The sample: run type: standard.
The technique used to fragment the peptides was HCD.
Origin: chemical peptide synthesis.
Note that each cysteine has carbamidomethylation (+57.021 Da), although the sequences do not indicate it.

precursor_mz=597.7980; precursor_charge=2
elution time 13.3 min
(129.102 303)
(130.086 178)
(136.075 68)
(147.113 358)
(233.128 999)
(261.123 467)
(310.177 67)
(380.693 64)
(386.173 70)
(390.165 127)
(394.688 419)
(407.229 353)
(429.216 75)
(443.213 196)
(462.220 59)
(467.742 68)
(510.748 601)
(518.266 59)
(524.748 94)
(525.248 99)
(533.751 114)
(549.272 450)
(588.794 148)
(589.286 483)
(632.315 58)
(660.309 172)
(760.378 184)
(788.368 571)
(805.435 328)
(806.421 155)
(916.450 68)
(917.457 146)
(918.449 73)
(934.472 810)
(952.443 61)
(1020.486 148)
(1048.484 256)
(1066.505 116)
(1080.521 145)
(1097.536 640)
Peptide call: PYENRQPYK
Probability: 99%
Modified residues: none | Molecular formula: C54H79N15O16 | Calculated monoisotopic mass: 1193.5829 Da | Neutral mass: 1193.581 Da | Stretches of unproven order: N4-R5
Peak annotations: 129.10 = y1-H2O, 130.09 = y1-NH3, 136.08 = immonium Y, 147.11 = y1, 233.13 = a2, 261.12 = b2, 310.18 = y2, 386.17 = b6-NH3^2, 390.17 = b3, 394.69 = b6^2, 407.23 = y3, 443.21 = b7^2, 467.74 = y7^2, 518.27 = y4-NH3, 524.75 = b8^2, 525.25 = b8^2+i, 549.27 = y8^2, 588.79 = precursor-H2O^2, 589.29 = precursor-NH3^2, 632.32 = a5, 660.31 = b5, 760.38 = a6, 788.37 = b6, 805.44 = y6, 934.47 = y7, 1020.49 = a8, 1048.48 = b8, 1097.54 = y8